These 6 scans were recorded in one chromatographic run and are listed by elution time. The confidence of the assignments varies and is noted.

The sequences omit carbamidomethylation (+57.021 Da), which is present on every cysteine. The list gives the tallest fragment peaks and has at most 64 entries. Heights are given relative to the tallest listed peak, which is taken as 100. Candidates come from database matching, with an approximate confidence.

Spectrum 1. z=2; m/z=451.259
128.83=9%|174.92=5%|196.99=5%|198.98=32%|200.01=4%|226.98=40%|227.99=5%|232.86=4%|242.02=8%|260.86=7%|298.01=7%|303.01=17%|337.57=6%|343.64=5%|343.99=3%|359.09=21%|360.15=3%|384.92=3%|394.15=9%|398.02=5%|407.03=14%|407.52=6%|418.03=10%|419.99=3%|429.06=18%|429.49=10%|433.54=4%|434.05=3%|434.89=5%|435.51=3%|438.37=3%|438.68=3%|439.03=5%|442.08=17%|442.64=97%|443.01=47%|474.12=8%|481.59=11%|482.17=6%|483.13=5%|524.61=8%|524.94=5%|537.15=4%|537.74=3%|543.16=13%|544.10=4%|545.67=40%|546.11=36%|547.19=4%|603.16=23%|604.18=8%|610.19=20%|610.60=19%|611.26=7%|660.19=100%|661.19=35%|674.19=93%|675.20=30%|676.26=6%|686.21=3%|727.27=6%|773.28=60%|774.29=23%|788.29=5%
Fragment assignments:
174.92: y1
242.02: b2
359.09: y3
360.15: y3 isotope
442.08: p-18^2
474.12: y4
543.16: b5
544.10: b5 isotope
603.16: y5
604.18: y5 isotope
660.19: y6
661.19: y6 isotope
727.27: b7
773.28: y7
774.29: y7 isotope
Call: KIGEDAIR - medium, 80%

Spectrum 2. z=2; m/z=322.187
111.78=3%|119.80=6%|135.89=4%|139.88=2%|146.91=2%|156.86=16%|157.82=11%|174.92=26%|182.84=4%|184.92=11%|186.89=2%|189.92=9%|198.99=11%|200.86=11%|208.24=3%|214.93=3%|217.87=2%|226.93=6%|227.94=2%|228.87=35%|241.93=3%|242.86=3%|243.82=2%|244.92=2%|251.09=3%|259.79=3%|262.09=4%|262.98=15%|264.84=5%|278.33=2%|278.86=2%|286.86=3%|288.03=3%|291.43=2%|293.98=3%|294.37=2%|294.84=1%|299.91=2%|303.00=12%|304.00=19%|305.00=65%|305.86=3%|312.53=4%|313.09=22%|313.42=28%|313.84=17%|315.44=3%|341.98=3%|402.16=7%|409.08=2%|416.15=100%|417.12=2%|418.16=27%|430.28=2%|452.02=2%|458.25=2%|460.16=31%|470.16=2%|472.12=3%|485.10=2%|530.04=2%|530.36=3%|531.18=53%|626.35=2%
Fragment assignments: -
Call: unassigned

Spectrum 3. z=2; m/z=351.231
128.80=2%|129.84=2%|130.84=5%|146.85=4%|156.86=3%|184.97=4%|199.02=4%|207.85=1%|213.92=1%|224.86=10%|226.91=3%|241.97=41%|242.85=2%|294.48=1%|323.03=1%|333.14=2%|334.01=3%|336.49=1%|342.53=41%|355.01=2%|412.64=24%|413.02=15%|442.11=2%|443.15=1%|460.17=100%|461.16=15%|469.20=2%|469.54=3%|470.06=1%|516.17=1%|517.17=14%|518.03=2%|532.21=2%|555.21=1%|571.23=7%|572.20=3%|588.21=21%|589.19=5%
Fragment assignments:
146.85: y1
184.97: b2
241.97: y2-18
442.11: b5
517.17: y5
518.03: y5 isotope
571.23: y6-17
572.20: y6-17 isotope
588.21: y6
589.19: y6 isotope
Call: IALGSLK - low, 40%; alternatively LAGLLSK - very low, 5%; alternatively LAGLISK - very low, 5%

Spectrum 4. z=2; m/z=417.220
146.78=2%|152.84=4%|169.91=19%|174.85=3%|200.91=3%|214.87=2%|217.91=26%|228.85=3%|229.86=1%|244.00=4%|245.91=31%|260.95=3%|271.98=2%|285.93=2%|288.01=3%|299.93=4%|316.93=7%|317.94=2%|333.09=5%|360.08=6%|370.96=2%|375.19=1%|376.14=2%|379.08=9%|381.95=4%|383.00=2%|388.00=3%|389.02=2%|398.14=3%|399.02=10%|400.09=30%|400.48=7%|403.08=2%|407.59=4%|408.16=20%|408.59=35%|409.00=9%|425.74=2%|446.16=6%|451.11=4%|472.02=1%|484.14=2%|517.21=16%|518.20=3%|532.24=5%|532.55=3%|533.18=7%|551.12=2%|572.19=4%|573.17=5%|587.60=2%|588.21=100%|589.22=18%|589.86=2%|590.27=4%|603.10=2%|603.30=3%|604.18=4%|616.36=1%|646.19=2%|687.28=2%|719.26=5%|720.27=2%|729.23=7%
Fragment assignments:
244.00: b2
245.91: y2
333.09: y3
370.96: b4-17
388.00: b4
408.59: p-18^2
446.16: y4
484.14: b5-17
533.18: y5
572.19: y6-18
573.17: y6-17
588.21: b6
589.22: b6 isotope
719.26: y7
720.27: y7 isotope
Call: NEGSLSVK - medium, 80%; alternatively NMAAASLR - very low, 10%
The fragments do not clearly separate these candidates.

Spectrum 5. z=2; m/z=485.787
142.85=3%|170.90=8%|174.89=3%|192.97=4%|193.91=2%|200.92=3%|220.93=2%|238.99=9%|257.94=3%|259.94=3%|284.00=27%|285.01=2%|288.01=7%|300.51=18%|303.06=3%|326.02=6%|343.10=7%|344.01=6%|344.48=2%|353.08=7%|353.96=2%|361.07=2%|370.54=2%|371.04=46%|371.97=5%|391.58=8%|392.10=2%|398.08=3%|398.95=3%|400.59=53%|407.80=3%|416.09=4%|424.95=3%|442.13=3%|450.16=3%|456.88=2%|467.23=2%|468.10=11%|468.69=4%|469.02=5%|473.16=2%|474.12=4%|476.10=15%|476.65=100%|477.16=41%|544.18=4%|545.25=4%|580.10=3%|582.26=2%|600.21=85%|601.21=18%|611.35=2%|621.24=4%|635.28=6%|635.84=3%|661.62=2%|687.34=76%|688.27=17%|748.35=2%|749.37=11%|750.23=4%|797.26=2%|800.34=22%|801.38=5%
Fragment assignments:
170.90: b2
174.89: y1
284.00: b3
288.01: y2
300.51: y5^2
343.10: a4
353.08: b4-18
353.96: b4-18 isotope
371.04: b4
371.97: b4 isotope
391.58: y7-18^2
400.59: y7^2
450.16: b5-18
468.10: b5
476.65: p-18^2
582.26: y5-18
600.21: y5
601.21: y5 isotope
687.34: y6
688.27: y6 isotope
800.34: y7
801.38: y7 isotope
Call: GLLSPTNIR - fairly high, 90%
Chemical formula: C42H75N13O13; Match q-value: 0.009

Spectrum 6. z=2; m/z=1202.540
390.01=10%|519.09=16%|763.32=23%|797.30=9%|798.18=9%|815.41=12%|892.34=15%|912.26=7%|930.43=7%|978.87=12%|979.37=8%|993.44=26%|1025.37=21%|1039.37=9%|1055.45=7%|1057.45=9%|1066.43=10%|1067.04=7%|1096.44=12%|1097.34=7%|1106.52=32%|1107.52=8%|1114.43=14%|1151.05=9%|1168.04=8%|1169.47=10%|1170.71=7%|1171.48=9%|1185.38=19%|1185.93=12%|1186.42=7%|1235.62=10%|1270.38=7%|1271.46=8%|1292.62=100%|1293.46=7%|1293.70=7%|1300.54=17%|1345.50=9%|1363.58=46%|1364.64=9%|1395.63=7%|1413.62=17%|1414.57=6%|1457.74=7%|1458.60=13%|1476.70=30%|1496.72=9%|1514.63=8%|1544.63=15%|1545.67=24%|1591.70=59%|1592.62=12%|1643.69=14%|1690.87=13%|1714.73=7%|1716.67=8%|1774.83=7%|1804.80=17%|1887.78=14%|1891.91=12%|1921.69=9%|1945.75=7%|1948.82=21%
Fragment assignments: -
Call: unidentified

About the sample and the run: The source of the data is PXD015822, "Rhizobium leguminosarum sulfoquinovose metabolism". Biological source: Rhizobium cf. leguminosarum. The sample: material: whole cell lysate; treatment: sulfoquinovose. The proteins had been digested by trypsin. Acquisition details: instrument LTQ Orbitrap Elite, fragmentation CID. MS2 resolution: low (0.5 m/z tolerance).